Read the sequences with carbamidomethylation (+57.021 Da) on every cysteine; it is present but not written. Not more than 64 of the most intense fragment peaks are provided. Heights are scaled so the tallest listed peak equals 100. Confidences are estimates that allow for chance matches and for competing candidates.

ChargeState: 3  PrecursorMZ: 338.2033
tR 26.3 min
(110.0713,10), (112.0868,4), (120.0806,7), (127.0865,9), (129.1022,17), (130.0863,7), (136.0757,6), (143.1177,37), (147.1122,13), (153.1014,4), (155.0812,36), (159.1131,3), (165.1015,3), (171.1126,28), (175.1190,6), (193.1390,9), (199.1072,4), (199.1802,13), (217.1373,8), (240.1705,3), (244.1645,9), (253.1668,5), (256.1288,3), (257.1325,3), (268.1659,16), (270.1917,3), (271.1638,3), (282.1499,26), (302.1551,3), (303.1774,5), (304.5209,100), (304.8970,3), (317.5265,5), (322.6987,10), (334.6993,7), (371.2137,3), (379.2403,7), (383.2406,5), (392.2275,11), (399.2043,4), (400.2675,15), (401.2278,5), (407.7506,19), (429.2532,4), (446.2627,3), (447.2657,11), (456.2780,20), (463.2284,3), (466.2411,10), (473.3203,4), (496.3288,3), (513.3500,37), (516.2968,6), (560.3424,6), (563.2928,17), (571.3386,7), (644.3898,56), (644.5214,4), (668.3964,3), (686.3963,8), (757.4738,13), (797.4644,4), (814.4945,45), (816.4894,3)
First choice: TPGLMIRPK 0.99
Modifications: none | Calculated monoisotopic mass: 1011.5899 Da | Precursor error: -1.8 ppm | Bonds covered: 8 of 8 | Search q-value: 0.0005
Peak labels:
304.5209 → y8+++
644.3898 → y5
814.4945 → y7
513.3500 → y4
171.1126 → a2
456.2780 → y8++
407.7506 → y7++
129.1022 → y1-H2O
268.1659 → internal PGL
400.2675 → y3
757.4738 → y6
147.1122 → y1
322.6987 → y5++
244.1645 → y2
379.2403 → y6++
130.0863 → y1-NH3
383.2406 → y3-NH3
797.4644 → y7-NH3
112.0868 → R-NH3 immonium
199.1072 → b2
399.2043 → internal PGLM
256.1288 → b3
302.1551 → internal GLM

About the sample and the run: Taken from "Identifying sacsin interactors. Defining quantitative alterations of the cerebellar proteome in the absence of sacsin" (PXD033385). Organisms in this study: Homo sapiens and Mus musculus. Sample details: strain: C57BL/6; material: cerebellum; genotype: wild type; extract: whole tissue lysate (8 M urea); method: Orbitrap Exploris 480. The proteins were cleaved with trypsin. The fragments were produced by HCD.